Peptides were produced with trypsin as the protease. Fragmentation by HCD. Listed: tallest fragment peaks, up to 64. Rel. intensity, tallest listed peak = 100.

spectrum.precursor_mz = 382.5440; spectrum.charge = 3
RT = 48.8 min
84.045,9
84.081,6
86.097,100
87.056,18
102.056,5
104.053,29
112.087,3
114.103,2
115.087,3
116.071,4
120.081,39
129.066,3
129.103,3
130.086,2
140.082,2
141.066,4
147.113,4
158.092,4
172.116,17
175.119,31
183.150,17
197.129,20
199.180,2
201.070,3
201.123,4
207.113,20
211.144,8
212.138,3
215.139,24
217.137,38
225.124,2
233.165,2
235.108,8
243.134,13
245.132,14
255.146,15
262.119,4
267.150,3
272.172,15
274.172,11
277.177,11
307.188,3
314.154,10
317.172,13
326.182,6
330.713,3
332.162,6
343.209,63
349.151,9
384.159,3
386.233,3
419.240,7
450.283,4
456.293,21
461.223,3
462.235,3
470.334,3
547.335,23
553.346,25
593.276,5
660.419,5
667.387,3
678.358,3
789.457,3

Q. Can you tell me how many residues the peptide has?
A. The peptide is 10 residues long.

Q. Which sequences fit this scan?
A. MISFNPIAPR
Reliability: confident

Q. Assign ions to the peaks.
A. L/I immonium (86.097); N immonium (87.056); M immonium (104.053); R-NH3 immonium (112.087); F immonium (120.081); y1-NH3 (158.092); y1 (175.119); internal PI-CO (183.150); internal IS (201.123); internal SF-CO (207.113); internal PI (211.144); a2 (217.137); internal SF (235.108); b2 (245.132); y2-NH3 (255.146); internal FN (262.119); y2 (272.172); y5²⁺ (277.177); b3-H2O (314.154); y3-NH3 (326.182); b3 (332.162); y3 (343.209); internal SFN (349.151); y4 (456.293); b4-H2O (461.223); internal ISFN (462.235); y5 (553.346); b5 (593.276); y6 (667.387)